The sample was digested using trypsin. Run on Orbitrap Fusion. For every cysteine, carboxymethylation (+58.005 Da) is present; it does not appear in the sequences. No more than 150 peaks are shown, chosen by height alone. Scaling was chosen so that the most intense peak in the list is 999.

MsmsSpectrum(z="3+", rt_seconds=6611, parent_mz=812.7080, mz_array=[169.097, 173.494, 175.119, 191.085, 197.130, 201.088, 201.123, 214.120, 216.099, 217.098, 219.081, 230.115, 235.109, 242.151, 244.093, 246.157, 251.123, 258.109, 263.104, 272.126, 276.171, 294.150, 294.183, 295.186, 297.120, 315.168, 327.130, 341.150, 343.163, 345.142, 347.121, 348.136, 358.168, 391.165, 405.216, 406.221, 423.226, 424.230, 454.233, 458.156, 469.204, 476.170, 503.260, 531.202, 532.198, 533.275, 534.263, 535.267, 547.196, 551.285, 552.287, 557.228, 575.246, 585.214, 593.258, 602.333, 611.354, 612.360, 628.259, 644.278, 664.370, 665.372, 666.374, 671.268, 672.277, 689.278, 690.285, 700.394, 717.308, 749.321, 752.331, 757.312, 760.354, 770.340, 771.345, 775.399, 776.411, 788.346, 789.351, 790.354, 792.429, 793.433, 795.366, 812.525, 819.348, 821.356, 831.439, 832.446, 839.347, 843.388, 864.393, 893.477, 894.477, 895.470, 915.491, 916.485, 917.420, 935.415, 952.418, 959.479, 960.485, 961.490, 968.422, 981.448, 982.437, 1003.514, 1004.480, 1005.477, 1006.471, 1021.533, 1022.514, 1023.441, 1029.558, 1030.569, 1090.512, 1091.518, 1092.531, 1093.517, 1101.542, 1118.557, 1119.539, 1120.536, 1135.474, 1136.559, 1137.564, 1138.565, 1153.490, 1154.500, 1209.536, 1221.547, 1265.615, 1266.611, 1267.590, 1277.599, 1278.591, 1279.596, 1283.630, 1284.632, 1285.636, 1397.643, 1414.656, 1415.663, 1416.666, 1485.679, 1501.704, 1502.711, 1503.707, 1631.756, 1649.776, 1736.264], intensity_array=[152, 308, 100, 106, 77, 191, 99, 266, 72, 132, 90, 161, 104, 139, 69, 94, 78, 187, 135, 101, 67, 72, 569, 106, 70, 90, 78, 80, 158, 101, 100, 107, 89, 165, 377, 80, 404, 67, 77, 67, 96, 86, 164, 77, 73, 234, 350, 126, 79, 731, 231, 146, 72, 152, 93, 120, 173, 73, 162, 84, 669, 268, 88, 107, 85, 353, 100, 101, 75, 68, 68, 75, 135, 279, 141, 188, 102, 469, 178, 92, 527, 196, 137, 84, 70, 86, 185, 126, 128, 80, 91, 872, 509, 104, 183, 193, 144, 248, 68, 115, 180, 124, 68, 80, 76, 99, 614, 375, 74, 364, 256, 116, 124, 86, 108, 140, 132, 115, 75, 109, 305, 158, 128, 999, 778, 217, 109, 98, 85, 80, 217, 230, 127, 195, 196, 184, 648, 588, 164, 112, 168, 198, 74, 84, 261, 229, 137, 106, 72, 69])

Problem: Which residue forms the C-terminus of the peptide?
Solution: Lysine (K)

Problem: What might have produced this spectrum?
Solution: AAAEGSSN[+0.9840]VFSMFDQTQIQEFK
How sure: 95%

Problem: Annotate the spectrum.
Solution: SM-CO internal = 191.09, AE internal = 201.09, b3 = 214.12, DQ-CO internal = 216.10, FS-H2O internal = 217.10, SM internal = 219.08, QT internal = 230.12, FS internal = 235.11, QI internal = 242.15, DQ internal = 244.09, QE internal = 258.11, FD internal = 263.10, AAE internal = 272.13, y2-H2O = 276.17, y2 = 294.18, y2 13C = 295.19, a4 = 315.17, DQT-H2O internal = 327.13, b4 = 343.16, DQT internal = 345.14, GSSN[+0.9840] internal = 347.12, FDQ internal = 391.17, y3-H2O = 405.22, y3-H2O 13C = 406.22, y3 = 423.23, y3 13C = 424.23, b6-H2O = 469.20, y4-H2O = 533.28, y4-NH3 = 534.26, y4-NH3 13C = 535.27, y4 = 551.29, y4 13C = 552.29, y5 = 664.37, y5 13C = 665.37, y5 13C2 = 666.37, b8-H2O = 671.27, b8-H2O 13C = 672.28, b8 = 689.28, b8 13C = 690.29, a9 = 760.35, b9-H2O = 770.34, b9-H2O 13C = 771.35, y6-NH3 = 775.40, b9 = 788.35, b9 13C = 789.35, b9 13C2 = 790.35, y6 = 792.43, y6 13C = 793.43, y7 = 893.48, y7 13C = 894.48, b10 = 935.42, y8 = 1021.53, y9-H2O = 1118.56, y9-NH3 = 1119.54, y9-NH3 13C = 1120.54, b12-H2O = 1135.47, y9 = 1136.56, y9 13C = 1137.56, y9 13C2 = 1138.57, b12 = 1153.49, b12 13C = 1154.50, y10-H2O = 1265.62, y10-NH3 = 1266.61, y10 = 1283.63, y10 13C = 1284.63, y10 13C2 = 1285.64, y11-NH3 = 1397.64, y12 = 1501.70, y12 13C = 1502.71, y12 13C2 = 1503.71, y13-NH3 = 1631.76

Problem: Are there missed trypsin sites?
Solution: Missed cleavages: none.

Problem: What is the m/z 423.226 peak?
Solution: The peak at m/z 423.226 is the ion y3, which here means the last 3 residues (EFK), charge 1+.

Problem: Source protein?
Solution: Myosin light chain 11 (MYL11, A0A5G2RLS9), residues 50 to 71; it is shared, with other genes numbering 2.

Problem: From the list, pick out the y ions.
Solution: y2, y3, y4, y5, y6, y7, y8, y9, y10 and y12.